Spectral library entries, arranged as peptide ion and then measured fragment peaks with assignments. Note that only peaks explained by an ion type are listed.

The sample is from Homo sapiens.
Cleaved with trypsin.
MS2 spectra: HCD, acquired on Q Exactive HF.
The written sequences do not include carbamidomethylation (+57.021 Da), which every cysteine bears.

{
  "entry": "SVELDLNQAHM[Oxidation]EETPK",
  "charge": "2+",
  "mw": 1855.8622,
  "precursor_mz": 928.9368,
  "data": [[129.102, 1851, "y1-H2O+"], [130.086, 906, "y1-NH3+"], [147.112, 2594, "y1+"], [159.112, 6276, "a2+"], [187.107, 6340, "b2+"], [201.123, 858, "int VE-CO"], [211.107, 1120, "int VE-H2O"], [226.155, 1822, "y2-H2O+"], [228.134, 2898, "int LN"], [229.116, 1113, "int VE"], [244.165, 10000, "y2+"], [316.149, 6864, "b3+"], [340.149, 1607, "int ELD-H2O"], [343.160, 5178, "int DLN"], [345.212, 2960, "y3+"], [358.160, 2394, "int ELD"], [411.224, 1494, "b4-H2O+"], [429.237, 896, "b4+"], [456.240, 1264, "y4-H2O+"], [526.250, 1316, "b5-H2O+"], [544.261, 2399, "b5+"], [585.287, 773, "y5-H2O+"], [603.297, 987, "y5+"], [657.316, 1855, "y11++"], [686.331, 1078, "y6-CH4SO+"], [739.362, 932, "y13-CH4SO++"], [750.331, 1223, "y6+"], [771.368, 1686, "y13++"], [803.886, 806, "y14-CH4SO++"], [823.395, 1584, "y7-CH4SO+"], [835.886, 1217, "y14++"], [887.389, 1767, "y7+"], [894.429, 1303, "y8-CH4SO+"], [896.937, 3717, "precursor-CH4SO++"], [919.929, 1259, "precursor-H2O++"], [920.426, 1636, "precursor-NH3++"], [958.424, 1725, "y8+"], [1086.482, 1041, "y9+"], [1136.526, 1398, "y10-CH4SO+"], [1200.530, 1978, "y10+"], [1313.619, 858, "y11+"], [1364.640, 1053, "y12-CH4SO+"], [1428.639, 1295, "y12+"]]
}
Match confidence: almost certain, 99%

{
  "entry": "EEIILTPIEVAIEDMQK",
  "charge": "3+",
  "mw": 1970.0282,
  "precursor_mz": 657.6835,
  "data": [[102.055, 4502, "a1+"], [129.101, 2265, "y1-H2O+"], [138.091, 2775, "y2++"], [147.112, 3728, "y1+"], [241.080, 2399, "b2-H2O+"], [259.091, 7224, "b2+"], [275.170, 2752, "y2+"], [340.185, 6985, "int PIE"], [354.166, 3557, "b3-H2O+"], [358.159, 2589, "int IED"], [372.176, 5089, "b3+"], [406.208, 4519, "y3+"], [439.253, 4488, "int PIEV"], [441.232, 2242, "int TPIE"], [467.243, 3905, "y8++"], [485.257, 3192, "b4+"], [521.235, 4277, "y4+"], [650.279, 9141, "y5+"], [681.379, 5726, "b6-H2O+"], [699.392, 3912, "b6+"], [763.359, 9106, "y6+"], [834.401, 10000, "y7+"], [933.461, 3980, "y8+"], [1062.511, 4403, "y9+"]]
}
Match confidence: almost certain, 99%

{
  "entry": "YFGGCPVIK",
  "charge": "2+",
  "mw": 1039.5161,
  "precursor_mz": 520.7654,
  "data": [[120.081, 2822, "imm F"], [129.102, 475, "y1-H2O+"], [130.086, 226, "y1-NH3+"], [133.043, 296, "imm C(cam)"], [136.075, 10000, "imm Y"], [147.112, 480, "y1+"], [169.133, 351, "int PV-CO"], [197.128, 1260, "int PV"], [260.196, 354, "y2+"], [262.117, 235, "int FGG"], [275.079, 266, "int GGC"], [283.143, 2881, "a2+"], [310.211, 178, "int PVI"], [311.138, 299, "b2+"], [456.318, 852, "y4+"], [673.371, 252, "y6+"], [730.390, 2537, "y7+"], [877.460, 612, "y8+"]]
}
Match confidence: almost certain, 99%

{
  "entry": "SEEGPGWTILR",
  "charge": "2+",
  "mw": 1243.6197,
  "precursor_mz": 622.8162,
  "data": [[102.055, 1736, "imm E"], [159.092, 859, "imm W"], [175.119, 4714, "y1+"], [189.087, 8439, "a2+"], [217.082, 10000, "b2+"], [284.124, 871, "int EGP"], [288.203, 1588, "y2+"], [346.123, 1113, "b3+"], [401.288, 1123, "y3+"], [421.748, 2952, "y7++"], [502.336, 4301, "y4+"], [688.412, 1604, "y5+"], [745.433, 1874, "y6+"], [842.487, 4901, "y7+"], [899.511, 5869, "y8+"], [1028.551, 3860, "y9+"]]
}
Match confidence: almost certain, 99%